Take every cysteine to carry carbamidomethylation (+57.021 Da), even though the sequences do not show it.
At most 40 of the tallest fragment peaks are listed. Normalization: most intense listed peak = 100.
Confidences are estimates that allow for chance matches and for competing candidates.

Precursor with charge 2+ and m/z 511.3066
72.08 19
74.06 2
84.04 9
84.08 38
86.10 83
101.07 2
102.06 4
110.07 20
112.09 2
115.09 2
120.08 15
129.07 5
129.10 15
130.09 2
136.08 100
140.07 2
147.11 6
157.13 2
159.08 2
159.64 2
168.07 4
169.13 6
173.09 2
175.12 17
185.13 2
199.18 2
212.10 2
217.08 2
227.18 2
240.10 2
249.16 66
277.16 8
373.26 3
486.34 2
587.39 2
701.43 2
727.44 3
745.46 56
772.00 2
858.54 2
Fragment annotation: y1 175.12 | y3 373.26 | y4 486.34 | y5 587.39 | y7 745.46 | y8 858.54 | b2 277.16 | y7-H2O 727.44 | a2 249.16 | internal-GT 159.08 | imm V 72.08 | imm T 74.06 | imm L/I 86.10 | imm R-NH3 112.09 | imm Y 136.08
Sequences that fit: {"YIGTTIVVR": "99%"}
Molecular formula: C47H80N12O13
Theoretical neutral mass: 1020.5968 Da
Error: +1.8 ppm
Matched intensity: 71%
Bonds covered: 6 of 8
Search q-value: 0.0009
Source protein: Repulsive guidance molecule A (RGMA, Q96B86)
Residues: 276-284
Protein's organism: Homo sapiens
Neutral mass: 1020.599 Da

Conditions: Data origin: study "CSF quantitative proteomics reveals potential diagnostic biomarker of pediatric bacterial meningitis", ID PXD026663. Sample species: Homo sapiens. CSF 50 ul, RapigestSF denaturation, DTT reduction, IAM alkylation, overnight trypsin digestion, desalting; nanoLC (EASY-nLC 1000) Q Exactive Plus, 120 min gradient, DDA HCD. Sample conditions: material: cerebrospinal fluid. The proteins were cleaved with trypsin. Charge deconvolution was applied to those fragments whose charge was readable.